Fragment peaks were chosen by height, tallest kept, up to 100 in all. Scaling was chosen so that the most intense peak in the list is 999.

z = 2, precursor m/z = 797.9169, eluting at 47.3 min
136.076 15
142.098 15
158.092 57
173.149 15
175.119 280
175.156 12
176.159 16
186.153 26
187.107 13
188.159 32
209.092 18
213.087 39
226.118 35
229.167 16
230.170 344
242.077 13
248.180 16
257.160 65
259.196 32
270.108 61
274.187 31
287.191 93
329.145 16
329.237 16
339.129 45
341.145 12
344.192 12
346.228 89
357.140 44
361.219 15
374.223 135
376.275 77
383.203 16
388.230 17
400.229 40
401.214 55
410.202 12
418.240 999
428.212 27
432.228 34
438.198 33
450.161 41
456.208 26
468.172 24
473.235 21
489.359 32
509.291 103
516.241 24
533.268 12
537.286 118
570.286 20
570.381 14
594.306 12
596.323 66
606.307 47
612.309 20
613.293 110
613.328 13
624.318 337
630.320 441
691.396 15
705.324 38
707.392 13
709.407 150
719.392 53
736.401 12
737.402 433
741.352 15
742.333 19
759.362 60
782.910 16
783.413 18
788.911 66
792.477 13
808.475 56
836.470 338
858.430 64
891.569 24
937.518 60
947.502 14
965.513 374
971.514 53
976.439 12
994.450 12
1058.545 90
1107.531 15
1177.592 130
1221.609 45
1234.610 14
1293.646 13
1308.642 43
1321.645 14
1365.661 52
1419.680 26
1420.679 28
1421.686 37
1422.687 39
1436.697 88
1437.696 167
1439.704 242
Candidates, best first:
1. (+229.16)-GSYSLVEPDGSVR [almost certain, 99%]
Mods: a TMT 6/10/11-plex tag on the N-terminus
Formula: C66[13C]4H112N17[15N]O24
Intensity explained: 79%
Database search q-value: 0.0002
Source protein: Cuticular protein 62Bc, isoform A (Cpr62Bc, Q9W077)
Location: 82-94
Precursor neutral mass: 1593.819 Da
Order not fixed by the main ion series: none
Annotated peaks:
175.119 → y1
274.187 → y2
361.219 → y3
418.240 → y4
533.268 → y5
630.320 → y6
759.362 → y7
858.430 → y8
971.514 → y9
1058.545 → y10
1221.609 → y11
1308.642 → y12
287.191 → b1
374.223 → b2
537.286 → b3
624.318 → b4
737.402 → b5
836.470 → b6
965.513 → b7
1177.592 → b9
1234.610 → b10
1321.645 → b11
158.092 → y1-NH3
257.160 → y2-NH3
344.192 → y3-NH3
400.229 → y4-H2O
401.214 → y4-NH3
516.241 → y5-NH3
612.309 → y6-H2O
613.293 → y6-NH3
741.352 → y7-H2O
742.333 → y7-NH3
606.307 → b4-H2O
719.392 → b5-H2O
947.502 → b7-H2O
259.196 → a1
346.228 → a2
509.291 → a3
596.323 → a4
709.407 → a5
808.475 → a6
937.518 → a7
1293.646 → a11
788.911 → parent-H2O^2
187.107 → int SV
213.087 → int PD
270.108 → int PDG
357.140 → int PDGS
456.208 → int PDGSV
136.076 → imm. Y
230.170 → intact tag

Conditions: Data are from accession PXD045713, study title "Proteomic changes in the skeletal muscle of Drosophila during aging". Taxon: Drosophila melanogaster. Sample conditions: run type: fraction series; strain: w1118; material: thorax (skeletal muscle), male; mixed conditions: age 1 week and 8 weeks; fraction: 10. Digest: trypsin. Fragmentation by HCD; spectra measured on Orbitrap Fusion.